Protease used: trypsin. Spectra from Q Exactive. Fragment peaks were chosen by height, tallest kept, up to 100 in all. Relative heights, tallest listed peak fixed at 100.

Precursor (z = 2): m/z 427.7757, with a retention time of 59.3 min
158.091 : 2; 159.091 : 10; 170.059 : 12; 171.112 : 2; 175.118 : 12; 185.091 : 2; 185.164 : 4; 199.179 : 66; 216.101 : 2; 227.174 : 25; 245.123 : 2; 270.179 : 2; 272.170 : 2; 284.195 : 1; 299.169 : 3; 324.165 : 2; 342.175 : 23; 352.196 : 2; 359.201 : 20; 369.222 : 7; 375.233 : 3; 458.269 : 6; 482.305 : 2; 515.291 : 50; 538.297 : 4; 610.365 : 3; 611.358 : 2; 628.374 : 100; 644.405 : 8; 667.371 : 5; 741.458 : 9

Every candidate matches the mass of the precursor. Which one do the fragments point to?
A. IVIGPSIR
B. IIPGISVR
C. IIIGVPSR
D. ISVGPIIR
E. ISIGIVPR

Best fit: C

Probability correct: 99%
Matched peaks: [(628.374, "y6+"), (199.179, "a2+"), (515.291, "y5+"), (227.174, "b2+"), (342.175, "y3-NH3+"), (359.201, "y3+"), (175.118, "y1+"), (741.458, "y7+"), (458.269, "y4+"), (610.365, "y6-H2O+"), (171.112, "internal IG"), (270.179, "internal IGV"), (158.091, "y1-NH3+"), (245.123, "y2-NH3+"), (185.091, "internal PS"), (284.195, "internal IIG")]